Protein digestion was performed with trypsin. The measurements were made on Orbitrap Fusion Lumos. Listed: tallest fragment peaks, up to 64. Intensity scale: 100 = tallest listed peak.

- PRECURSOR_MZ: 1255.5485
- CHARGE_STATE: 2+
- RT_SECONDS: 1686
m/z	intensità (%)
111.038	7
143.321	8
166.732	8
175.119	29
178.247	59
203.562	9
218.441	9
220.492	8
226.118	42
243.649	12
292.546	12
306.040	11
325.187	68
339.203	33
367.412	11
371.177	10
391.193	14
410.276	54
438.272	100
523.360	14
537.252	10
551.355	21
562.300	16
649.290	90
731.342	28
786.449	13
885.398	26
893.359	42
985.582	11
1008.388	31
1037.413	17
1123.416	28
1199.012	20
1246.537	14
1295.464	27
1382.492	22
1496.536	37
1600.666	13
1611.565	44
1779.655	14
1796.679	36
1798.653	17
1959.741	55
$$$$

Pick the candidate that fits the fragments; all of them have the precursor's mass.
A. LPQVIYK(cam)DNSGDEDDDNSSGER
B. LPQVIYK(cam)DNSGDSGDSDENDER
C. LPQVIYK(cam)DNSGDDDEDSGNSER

LPQVIYK(cam)DNSGDDDEDSGNSER, labeled C.

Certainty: 90%
Ions assigned:
175.119,y1
226.118,int PQ
325.187,int PQV
339.203,b3
391.193,y3
410.276,a4
438.272,b4
523.360,a5
551.355,b5
649.290,y6
786.449,int PQVIYK(cam)
893.359,y8
1008.388,y9
1123.416,y10
1199.012,y21^2
1246.537,precursor-H2O^2
1295.464,y12
1382.492,y13
1496.536,y14
1611.565,y15
1779.655,y16-NH3
1796.679,y16
1959.741,y17